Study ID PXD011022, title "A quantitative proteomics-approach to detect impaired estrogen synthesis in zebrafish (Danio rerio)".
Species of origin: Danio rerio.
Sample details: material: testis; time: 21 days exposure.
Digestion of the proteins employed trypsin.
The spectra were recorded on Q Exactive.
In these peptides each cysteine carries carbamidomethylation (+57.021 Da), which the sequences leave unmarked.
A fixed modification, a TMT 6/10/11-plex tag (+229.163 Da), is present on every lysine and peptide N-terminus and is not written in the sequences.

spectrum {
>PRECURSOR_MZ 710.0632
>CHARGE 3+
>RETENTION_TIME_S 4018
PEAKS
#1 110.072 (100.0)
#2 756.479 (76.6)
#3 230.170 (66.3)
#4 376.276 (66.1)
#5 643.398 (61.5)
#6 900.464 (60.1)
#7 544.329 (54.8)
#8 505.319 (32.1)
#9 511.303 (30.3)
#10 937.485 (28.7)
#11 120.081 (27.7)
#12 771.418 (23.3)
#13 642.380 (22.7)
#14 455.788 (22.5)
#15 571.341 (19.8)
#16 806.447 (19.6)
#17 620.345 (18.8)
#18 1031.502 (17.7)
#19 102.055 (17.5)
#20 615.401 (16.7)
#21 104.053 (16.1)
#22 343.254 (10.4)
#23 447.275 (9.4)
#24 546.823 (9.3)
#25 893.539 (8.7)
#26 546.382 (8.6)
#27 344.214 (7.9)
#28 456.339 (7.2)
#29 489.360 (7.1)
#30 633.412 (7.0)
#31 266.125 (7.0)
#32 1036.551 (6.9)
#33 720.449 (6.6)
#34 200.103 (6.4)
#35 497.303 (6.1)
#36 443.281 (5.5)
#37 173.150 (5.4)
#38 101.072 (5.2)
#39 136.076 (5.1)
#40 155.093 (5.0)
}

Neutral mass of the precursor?
In daltons, 2127.168, from (m/z − 1.00728) × 3.

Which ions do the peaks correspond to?
101.072: imm(Q), 102.055: imm(E), 104.053: imm(M), 110.072: imm(H), 200.103: int(QA), 230.170: cleaved tag, 266.125: int(HQ), 376.276: y1, 447.275: b6++, 505.319: y2, 511.303: b7++, 544.329: b3, 546.823: b8++, 615.401: a4, 620.345: y3, 643.398: b4, 756.479: b5, 806.447: y5, 893.539: b6, 937.485: y6, 1036.551: y7

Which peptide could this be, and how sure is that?
1. VSQVLHQAVMSVDEK (prob. 99%)
Probable second peptide in the scan: NVQAEEMVEFSSGLK, charge 3, m/z 709.38; its peaks: 443.281: b2, 489.360: y2, 546.382: y3, 571.341: b3, 633.412: y4, 642.380: b4, 720.449: y5, 771.418: b5, 900.464: b6, 1031.502: b7